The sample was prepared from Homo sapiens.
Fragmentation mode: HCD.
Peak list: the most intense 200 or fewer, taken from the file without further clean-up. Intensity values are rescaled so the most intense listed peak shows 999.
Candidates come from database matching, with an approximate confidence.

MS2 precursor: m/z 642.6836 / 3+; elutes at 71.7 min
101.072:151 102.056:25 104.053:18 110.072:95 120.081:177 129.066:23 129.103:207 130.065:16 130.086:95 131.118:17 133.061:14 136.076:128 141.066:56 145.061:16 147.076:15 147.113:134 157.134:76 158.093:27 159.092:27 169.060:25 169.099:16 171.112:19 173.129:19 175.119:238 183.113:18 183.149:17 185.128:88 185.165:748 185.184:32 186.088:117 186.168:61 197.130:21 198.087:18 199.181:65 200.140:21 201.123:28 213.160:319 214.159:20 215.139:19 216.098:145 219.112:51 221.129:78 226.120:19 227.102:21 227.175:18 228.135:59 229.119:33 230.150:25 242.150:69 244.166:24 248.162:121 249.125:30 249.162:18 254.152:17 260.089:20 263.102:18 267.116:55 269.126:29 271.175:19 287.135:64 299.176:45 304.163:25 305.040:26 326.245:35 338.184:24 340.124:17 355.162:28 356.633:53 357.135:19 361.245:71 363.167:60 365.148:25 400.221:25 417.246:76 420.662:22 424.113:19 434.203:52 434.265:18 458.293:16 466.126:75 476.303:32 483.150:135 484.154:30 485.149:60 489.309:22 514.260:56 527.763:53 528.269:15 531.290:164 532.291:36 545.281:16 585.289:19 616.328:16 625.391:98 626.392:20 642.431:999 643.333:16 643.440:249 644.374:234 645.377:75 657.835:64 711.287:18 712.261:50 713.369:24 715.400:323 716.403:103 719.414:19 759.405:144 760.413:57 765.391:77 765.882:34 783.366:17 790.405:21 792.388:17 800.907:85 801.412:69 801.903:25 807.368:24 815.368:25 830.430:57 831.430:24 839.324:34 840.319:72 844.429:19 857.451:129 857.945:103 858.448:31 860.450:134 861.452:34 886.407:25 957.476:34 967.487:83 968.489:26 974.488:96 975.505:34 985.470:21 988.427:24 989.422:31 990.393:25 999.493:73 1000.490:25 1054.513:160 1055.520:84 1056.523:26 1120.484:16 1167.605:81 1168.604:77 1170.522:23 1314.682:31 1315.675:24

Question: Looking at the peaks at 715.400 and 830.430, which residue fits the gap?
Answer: Delta = 115.030; match: aspartate (D) (residue mass 115.027).

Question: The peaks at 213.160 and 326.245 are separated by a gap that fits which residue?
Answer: The distance between the peaks is 113.085, which fits the residue mass of leucine or isoleucine (L/I), 113.084.

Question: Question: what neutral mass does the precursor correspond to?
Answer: The calculation (m/z − 1.00728) × 3 returns 1925.029 Da.

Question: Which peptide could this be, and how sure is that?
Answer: VILASQFLSHDPEQLTK, very strong, 99%

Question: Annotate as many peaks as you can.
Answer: 185.165 a2, 715.400 y6, 213.160 b2, 129.103 y1-H2O, 120.081 imm F, 1054.513 y9, 101.072 imm Q, 216.098 int. SQ, 147.113 y1, 857.451 y15++, 248.162 y2, 716.403 y6 iso1, 857.945 y15++ iso1, 130.086 y1-NH3, 110.072 imm H, 185.128 int. LA, 800.907 y14++, 1055.520 y9 iso1, 967.487 y8, 1167.605 y10, 765.391 y13++, 1168.604 y10 iso1, 157.134 int. LA-CO, 361.245 y3, 242.150 int. QL, 801.412 y14++ iso1, 199.181 int. IL-CO, 657.835 y11++, 287.135 int. ASQ, 186.168 a2 iso1, 363.167 int. SQF, 830.430 y7, 527.763 y9++, 434.203 int. ASQF, 326.245 b3, 1314.682 y11, 858.448 y15++ iso2, 269.126 int. ASQ-H2O, 355.162 int. PEQ, 201.123 int. LS, 1056.523 y9 iso2, 968.489 y8 iso1, 102.056 imm E, 400.221 int. LASQ, 230.150 y2-H2O, 338.184 int. LSH, 831.430 y7 iso1, 1315.675 y11 iso1, 489.309 y4, 227.102 int. PE, 197.130 int. LT-H2O, 173.129 int. LS-CO, 215.139 int. LT, 198.087 int. SQ-H2O, 249.162 y2 iso1, 227.175 int. IL, 183.113 int. LS-H2O, 340.124 int. SHD, 792.388 y14-NH3++, 528.269 y9++ iso1

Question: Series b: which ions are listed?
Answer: b2 and b3.

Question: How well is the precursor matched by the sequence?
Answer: The m/z calculates to 642.6826, so the error is +1.6 ppm.

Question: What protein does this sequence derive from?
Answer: Acyl-coenzyme A synthetase ACSM2B, mitochondrial (ACSM2B, Q68CK6), residues 509 to 525.

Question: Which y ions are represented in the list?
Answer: y1, y2, y3, y4, y6, y7, y8, y9, y10, y11, y13, y14 and y15.